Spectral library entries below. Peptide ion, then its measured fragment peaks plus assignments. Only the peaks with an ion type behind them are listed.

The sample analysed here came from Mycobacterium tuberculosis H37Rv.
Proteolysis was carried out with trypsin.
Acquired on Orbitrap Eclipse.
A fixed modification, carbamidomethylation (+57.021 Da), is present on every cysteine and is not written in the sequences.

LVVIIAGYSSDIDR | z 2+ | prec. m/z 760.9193
m/z 136.076, Int. 43 <Y immonium>
m/z 157.133, Int. 39 <internal-IA-CO>
m/z 175.119, Int. 224 <y1>
m/z 185.129, Int. 39 <internal-IA>
m/z 185.165, Int. 457 <a2>
m/z 199.145, Int. 30 <internal-VV>
m/z 199.181, Int. 73 <internal-II-CO>
m/z 213.160, Int. 646 <b2>
m/z 227.177, Int. 47 <internal-II>
m/z 242.149, Int. 44 <internal-IAG>
m/z 290.146, Int. 29 <y2>
m/z 298.215, Int. 31 <internal-IIA>
m/z 312.229, Int. 611 <b3>
m/z 326.244, Int. 156 <internal-VII>
m/z 397.318, Int. 108 <a4>
m/z 403.230, Int. 122 <y3>
m/z 425.313, Int. 250 <b4>
m/z 538.400, Int. 37 <b5>
m/z 605.289, Int. 75 <y5>
m/z 692.322, Int. 173 <y6>
m/z 855.385, Int. 200 <y7>
m/z 894.400, Int. 47 <y8-H2O>
m/z 912.406, Int. 898 <y8>
m/z 983.443, Int. 1000 <y9>
m/z 1078.520, Int. 32 <y10-H2O>
m/z 1096.527, Int. 699 <y10>
m/z 1209.609, Int. 278 <y11>
m/z 1308.669, Int. 260 <y12>
Confidence: high